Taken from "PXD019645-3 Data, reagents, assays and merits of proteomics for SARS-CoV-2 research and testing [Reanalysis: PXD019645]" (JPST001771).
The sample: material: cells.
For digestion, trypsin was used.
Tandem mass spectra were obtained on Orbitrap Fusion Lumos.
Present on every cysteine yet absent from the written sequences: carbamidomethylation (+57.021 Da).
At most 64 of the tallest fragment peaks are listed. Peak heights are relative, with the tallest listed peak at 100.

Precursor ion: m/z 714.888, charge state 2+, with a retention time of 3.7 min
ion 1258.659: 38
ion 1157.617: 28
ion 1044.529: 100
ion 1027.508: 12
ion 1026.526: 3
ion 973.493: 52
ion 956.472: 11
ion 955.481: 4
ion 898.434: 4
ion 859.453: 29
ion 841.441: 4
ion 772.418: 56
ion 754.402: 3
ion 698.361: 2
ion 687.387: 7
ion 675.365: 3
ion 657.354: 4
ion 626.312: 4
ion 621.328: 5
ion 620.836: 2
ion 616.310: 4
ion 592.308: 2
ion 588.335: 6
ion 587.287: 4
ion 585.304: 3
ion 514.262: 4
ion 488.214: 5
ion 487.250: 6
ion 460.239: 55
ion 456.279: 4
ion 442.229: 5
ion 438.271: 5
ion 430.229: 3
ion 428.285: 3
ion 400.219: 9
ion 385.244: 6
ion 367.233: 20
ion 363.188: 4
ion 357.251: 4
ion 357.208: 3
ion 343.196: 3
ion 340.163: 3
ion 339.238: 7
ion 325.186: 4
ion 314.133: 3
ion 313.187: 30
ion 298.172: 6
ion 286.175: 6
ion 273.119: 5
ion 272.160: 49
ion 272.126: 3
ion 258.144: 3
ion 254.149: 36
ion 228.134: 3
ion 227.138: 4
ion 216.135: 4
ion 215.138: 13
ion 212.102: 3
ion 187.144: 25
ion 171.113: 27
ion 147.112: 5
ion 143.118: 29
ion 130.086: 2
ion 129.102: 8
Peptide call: AVTIANSPSKPSEK
Reliability: confident
Molecular formula: C61H105N17O22
Share of listed intensity explained: 90%
Cleavages seen: 11 of 13
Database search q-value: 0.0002
Stretches of unproven order: A1-V2, S12-E13
Peak identities: y1+ at 147.112, y3+ at 363.188, y4+ at 460.239, y5+ at 588.335, y6+ at 675.365, y7+ at 772.418, y8+ at 859.453, y8++ at 430.229, y9+ at 973.493, y9++ at 487.250, y10+ at 1044.529, y11+ at 1157.617, y12+ at 1258.659, b2+ at 171.113, b3+ at 272.160, b4+ at 385.244, b5+ at 456.279, b7+ at 657.354, b8+ at 754.402, b9+ at 841.441, y1-H2O+ at 129.102, y1-NH3+ at 130.086, y2-H2O+ at 258.144, y4-H2O+ at 442.229, y9-H2O+ at 955.481, y9-NH3+ at 956.472, y10-H2O+ at 1026.526, y10-NH3+ at 1027.508, b3-H2O+ at 254.149, b4-H2O+ at 367.233, b5-H2O+ at 438.271, a2+ at 143.118, a4+ at 357.251, a5+ at 428.285, int TI-CO at 187.144, int TI at 215.138, int SK at 216.135, int SPS at 272.126, int ANS at 273.119, int TIA at 286.175, int PSK at 313.187, int PSE at 314.133, int TIAN at 400.219, int PSKPSE at 626.312